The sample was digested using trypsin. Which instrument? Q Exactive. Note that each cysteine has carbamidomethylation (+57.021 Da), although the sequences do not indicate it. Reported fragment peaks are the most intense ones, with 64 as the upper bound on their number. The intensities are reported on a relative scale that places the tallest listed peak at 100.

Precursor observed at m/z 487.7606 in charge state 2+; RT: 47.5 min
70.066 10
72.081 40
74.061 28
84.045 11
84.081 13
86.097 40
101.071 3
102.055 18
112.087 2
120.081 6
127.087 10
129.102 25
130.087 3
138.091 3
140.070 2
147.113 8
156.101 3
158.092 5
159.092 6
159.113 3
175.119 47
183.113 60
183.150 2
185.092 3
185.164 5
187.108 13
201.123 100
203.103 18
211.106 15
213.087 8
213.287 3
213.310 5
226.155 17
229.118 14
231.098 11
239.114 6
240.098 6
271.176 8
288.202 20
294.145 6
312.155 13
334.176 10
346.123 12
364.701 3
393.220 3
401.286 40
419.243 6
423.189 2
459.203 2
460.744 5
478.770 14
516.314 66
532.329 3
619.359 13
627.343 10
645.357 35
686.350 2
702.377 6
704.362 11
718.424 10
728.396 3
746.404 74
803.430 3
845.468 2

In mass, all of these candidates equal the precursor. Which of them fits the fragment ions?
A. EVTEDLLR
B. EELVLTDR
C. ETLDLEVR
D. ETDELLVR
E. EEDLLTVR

Answer: A, EVTEDLLR.

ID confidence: 99%
Interpreted peaks:
| m/z | ion |
|---|---|
| 175.119 | y1 |
| 288.202 | y2 |
| 401.286 | y3 |
| 516.314 | y4 |
| 645.357 | y5 |
| 746.404 | y6 |
| 845.468 | y7 |
| 229.118 | b2 |
| 158.092 | y1-NH3 |
| 271.176 | y2-NH3 |
| 627.343 | y5-H2O |
| 728.396 | y6-H2O |
| 364.701 | y6-H2O^2+ |
| 211.106 | b2-H2O |
| 312.155 | b3-H2O |
| 102.055 | a1 |
| 201.123 | a2 |
| 203.103 | int TE-CO |
| 213.087 | int TE-H2O |
| 231.098 | int TE |
| 346.123 | int TED |
| 72.081 | imm V |
| 74.061 | imm T |
| 84.045 | imm E-H2O |
| 86.097 | imm L/I |
| 112.087 | imm R-NH3 |
Likely interfering peptide: QQVSLMIR (2+, m/z 487.78): y3 419.243, y4 532.329, y5 619.359, y6 718.424